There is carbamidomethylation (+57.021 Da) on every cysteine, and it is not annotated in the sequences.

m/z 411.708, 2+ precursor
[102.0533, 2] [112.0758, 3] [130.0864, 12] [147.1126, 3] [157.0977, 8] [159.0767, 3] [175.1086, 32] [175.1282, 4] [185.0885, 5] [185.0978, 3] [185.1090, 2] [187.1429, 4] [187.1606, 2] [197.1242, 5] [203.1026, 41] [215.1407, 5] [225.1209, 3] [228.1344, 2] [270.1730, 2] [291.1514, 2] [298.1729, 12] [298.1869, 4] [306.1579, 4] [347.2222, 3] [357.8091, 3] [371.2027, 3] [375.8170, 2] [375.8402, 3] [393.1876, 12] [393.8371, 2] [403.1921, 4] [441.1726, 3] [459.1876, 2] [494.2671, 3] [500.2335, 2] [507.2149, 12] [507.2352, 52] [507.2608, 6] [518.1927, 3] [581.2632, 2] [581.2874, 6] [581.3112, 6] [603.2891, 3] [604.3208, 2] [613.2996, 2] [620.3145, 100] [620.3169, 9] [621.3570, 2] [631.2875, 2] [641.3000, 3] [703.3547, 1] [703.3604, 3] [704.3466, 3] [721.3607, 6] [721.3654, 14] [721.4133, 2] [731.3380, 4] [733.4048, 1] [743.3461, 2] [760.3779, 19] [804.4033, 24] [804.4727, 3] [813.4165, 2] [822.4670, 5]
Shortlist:
1. TTINSMR (98%)
Mods: none
Chemical formula: C32H59N11O12S
Share of listed intensity explained: 39%
Backbone bonds with an ion: 5 of 6
Source protein: Uncharacterized protein (T265_15836, A0A074YVH4)
Organism: Opisthorchis viverrini
Order not shown by the fragments: M6-R7
Marked peaks:
507.2352	y4
203.1026	b2
175.1086	a2
721.3654	y6
298.1729	b3-H2O
393.1876	y3
620.3169	y5
185.0885	b2-H2O
306.1579	y2
403.1921	precursor-NH3 2+
704.3466	y6-NH3
603.2891	y5-NH3
500.2335	b5-NH3
703.3547	y6-H2O

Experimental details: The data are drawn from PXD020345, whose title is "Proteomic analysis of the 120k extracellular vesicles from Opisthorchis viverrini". In terms of species, the sample is from Opisthorchis viverrini. Conditions of this sample: material: 120k extracellular vesicles from adult worm excretory/secretory products; medium: RPMI 1640 with 1% glucose; fraction: gel slice 1. For digestion, trypsin was used. Acquisition was done on TripleTOF 6600.